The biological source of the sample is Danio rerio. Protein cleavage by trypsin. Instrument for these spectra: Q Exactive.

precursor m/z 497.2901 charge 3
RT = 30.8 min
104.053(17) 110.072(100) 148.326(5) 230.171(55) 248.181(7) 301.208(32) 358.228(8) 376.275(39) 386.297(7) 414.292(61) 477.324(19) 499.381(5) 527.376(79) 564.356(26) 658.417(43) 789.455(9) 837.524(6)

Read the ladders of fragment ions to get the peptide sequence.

In neutral form, the 3+ precursor at m/z 497.2901 has a mass of 1488.848 Da.

Reading the y ions from the C-terminus, with water plus a proton (19.018) as the start:
y1 376.275: +357.257 = K(+229.16)
y2 477.324: +101.049 = T
y3 564.356: +87.032 = S
Subtracting the last y ion from MH+: 925.50 = an open gap

From a start of one proton (1.007), the b ions read from the N-terminal end:
b1 301.208: +300.201 = A with the terminal +229.16
b2 414.292: +113.084 = L/I
b3 527.376: +113.084 = L/I
b4 658.417: +131.041 = M
b5 789.455: +131.038 = M

Across the two ladders, b 789.455 to the complement of y 564.356: 137.05 = H

The matched peptide is (tmt)-AILMMHSTK(tmt), calculated mass 1488.856 Da. These steps cannot tell L from I.

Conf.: 0.99
Matched peaks: {"376.28": "y1 +K(tmt)", "477.32": "y2 +T", "564.36": "y3 +S", "301.21": "b1 +(tmt)-A", "414.29": "b2 +I", "527.38": "b3 +L", "658.42": "b4 +M", "789.46": "b5 +M", "386.30": "a2", "499.38": "a3", "104.05": "Imm-M", "110.07": "Imm-H", "230.17": "whole tag"}